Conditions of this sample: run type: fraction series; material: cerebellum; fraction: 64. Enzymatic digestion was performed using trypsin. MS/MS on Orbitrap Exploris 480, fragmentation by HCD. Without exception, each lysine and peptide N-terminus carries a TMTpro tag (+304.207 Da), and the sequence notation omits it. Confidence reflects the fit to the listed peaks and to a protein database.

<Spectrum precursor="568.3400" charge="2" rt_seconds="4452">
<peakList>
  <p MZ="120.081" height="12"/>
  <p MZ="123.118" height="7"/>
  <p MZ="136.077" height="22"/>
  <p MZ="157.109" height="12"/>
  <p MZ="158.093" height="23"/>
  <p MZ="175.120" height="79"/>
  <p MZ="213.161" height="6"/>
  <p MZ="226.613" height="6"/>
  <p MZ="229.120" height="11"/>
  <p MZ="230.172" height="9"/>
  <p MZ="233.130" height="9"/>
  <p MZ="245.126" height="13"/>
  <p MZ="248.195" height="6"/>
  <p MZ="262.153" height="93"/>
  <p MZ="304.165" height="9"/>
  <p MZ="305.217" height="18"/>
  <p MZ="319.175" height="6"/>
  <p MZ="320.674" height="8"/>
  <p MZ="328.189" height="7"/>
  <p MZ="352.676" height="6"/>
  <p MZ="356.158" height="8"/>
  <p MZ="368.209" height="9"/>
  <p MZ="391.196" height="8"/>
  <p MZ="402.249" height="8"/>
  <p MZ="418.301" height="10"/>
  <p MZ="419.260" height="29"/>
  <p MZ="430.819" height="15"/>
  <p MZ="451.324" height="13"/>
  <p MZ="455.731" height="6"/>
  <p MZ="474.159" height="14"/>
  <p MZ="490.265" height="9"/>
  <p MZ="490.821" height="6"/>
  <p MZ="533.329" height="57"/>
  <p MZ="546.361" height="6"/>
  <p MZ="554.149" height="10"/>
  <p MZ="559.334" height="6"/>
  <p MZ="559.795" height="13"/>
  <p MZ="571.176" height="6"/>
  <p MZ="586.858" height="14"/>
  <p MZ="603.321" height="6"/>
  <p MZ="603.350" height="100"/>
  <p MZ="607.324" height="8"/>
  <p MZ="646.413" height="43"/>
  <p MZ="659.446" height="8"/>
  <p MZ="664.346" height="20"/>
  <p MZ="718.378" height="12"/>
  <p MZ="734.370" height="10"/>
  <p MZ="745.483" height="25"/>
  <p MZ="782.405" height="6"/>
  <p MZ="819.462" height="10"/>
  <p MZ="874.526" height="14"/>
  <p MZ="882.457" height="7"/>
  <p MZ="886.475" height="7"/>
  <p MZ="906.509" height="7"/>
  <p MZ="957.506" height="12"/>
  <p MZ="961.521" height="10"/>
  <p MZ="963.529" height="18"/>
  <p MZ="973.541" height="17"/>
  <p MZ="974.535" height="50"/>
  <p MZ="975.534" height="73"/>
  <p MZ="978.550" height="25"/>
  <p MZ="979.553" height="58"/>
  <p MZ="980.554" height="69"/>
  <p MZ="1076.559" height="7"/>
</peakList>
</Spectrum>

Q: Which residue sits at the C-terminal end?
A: Arginine, R.

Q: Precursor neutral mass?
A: 1134.665 Da. Working: subtract the proton mass 1.00728 from the m/z, then multiply by 2.

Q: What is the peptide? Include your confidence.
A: LDLVESR
Chance of being right: 0.99

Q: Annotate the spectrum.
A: 157.109 = y1-H2O | 158.093 = y1-NH3 | 175.120 = y1 | 245.126 = y2-NH3 | 262.153 = y2 | 305.217 = cleaved tag | 328.189 = internal DLV | 391.196 = y3 | 418.301 = b1 | 490.265 = y4 | 533.329 = b2 | 559.334 = precursor-H2O++ | 603.350 = y5 | 646.413 = b3 | 718.378 = y6 | 745.483 = b4 | 874.526 = b5

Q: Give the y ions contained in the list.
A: y1, y2, y3, y4, y5 and y6.